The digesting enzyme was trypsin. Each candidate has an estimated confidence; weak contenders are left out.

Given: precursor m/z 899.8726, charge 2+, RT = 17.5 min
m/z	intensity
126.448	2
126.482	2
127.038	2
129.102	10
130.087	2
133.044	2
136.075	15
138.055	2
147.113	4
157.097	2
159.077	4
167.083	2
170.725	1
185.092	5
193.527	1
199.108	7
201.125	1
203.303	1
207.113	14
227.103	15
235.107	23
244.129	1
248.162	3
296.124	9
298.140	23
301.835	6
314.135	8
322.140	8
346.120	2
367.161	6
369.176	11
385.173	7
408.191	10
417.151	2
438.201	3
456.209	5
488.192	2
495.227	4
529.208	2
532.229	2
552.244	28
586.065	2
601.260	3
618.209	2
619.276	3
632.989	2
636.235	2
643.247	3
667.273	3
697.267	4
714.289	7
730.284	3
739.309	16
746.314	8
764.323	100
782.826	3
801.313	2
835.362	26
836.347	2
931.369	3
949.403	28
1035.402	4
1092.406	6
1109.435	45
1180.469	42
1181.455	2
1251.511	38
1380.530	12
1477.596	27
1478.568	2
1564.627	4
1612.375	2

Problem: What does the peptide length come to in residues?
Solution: Residue count: 17.

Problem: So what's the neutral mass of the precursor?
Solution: In daltons, 1797.731, from (m/z − 1.00728) × 2.

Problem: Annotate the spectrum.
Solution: 147.113 y1, 248.162 y2, 408.191 y3, 495.227 y4, 552.244 y5, 667.273 y6, 764.323 y7, 835.362 y8, 949.403 y9, 1109.435 y10, 1180.469 y11, 1251.511 y12, 1380.530 y13, 1477.596 y14, 739.309 y14++, 1564.627 y15, 782.826 y15++, 235.107 b2, 322.140 b3, 619.276 b6, 129.102 y1-H2O, 130.087 y1-NH3, 746.314 y7-H2O, 1092.406 y10-NH3, 601.260 b6-H2O, 207.113 a2, 157.097 int SP-CO, 159.077 int AS, 167.083 int SP-H2O, 185.092 int SP, 199.108 int PE-CO, 227.103 int PE, 296.124 int SPE-H2O, 298.140 int PEA, 314.135 int SPE, 346.120 int AC[Carbamidomethyl]N, 369.176 int PEAA, 385.173 int ASPE, 529.208 int PEAAC[Carbamidomethyl], 643.247 int PEAAC[Carbamidomethyl]N, 133.044 imm. C(cam), 136.075 imm. Y

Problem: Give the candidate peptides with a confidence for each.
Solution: YASPEAAC[Carbamidomethyl]NAPDGSC[Carbamidomethyl]TK
Confidence in the match: 0.99
Next best: -

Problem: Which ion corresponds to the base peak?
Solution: mz=764.323; ion=y7; description=the last 7 residues (PDGSCTK), charge 1+

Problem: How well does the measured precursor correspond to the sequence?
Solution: Theoretical m/z = 899.8722, thus error = +0.5 ppm.

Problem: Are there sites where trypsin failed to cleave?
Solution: It has none.